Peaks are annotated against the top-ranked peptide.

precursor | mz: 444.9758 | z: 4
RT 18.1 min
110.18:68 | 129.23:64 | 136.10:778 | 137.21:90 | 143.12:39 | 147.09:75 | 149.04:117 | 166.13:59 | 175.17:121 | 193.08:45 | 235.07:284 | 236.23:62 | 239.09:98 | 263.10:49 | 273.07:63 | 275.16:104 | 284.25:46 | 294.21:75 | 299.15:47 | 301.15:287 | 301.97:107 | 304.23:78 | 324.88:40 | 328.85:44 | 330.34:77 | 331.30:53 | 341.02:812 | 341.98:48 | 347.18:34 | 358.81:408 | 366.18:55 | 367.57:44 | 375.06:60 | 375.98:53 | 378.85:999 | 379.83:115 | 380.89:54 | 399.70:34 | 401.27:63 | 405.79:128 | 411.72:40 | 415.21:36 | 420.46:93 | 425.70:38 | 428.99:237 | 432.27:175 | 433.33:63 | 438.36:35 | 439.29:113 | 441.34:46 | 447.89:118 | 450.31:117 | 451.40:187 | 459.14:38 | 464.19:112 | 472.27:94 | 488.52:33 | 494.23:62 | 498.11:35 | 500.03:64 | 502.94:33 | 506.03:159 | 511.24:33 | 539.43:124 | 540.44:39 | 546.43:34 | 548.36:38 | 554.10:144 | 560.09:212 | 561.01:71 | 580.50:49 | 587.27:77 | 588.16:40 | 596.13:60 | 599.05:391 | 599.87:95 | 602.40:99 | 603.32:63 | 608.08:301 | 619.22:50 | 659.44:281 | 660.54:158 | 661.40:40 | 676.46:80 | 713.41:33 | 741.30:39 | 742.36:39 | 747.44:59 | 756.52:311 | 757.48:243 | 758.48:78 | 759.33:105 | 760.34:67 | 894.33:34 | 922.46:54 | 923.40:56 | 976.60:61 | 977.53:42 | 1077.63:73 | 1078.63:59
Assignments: 110.18 [imm. H], 136.10 [imm. Y], 175.17 [y1], 235.07 [a2], 263.10 [b2], 304.23 [y2], 378.85 [y7(2+)], 405.79 [y11(3+) or b11-H2O(3+)], 432.27 [y3], 433.33 [y3 isotope], 451.40 [y12(3+) or y8-H2O(2+)], 506.03 [y13(3+)], 539.43 [y10(2+)], 560.09 [b9(2+) or y14(3+)], 599.05 [y11-H2O(2+)], 602.40 [y5], 608.08 [y11(2+)], 659.44 [y6], 660.54 [y6 isotope], 676.46 [y12(2+)], 756.52 [y7], 976.60 [y9], 977.53 [y9 isotope], 1077.63 [y10], 1078.63 [y10 isotope]
Top hit: VYYHHTGYPGGIKER
Probability correct: 0.99
Mods: none
Formula: C82H117N23O22
Precursor mass error: -0.1 ppm
Bonds covered: 11 of 14
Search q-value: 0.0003
Source protein: Large ribosomal subunit protein uL13 (rplM, A9W605)
Location: 73-87
Taxon: Methylorubrum extorquens
Observed mass: 1775.874 Da

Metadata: Sample species: Methylorubrum extorquens PA1. Recorded for this sample: strain: PA1; material: bacterial cells. For digestion, trypsin was used. Instrument: Orbitrap Fusion, HCD. Expect fragment mass errors of up to 0.5 m/z.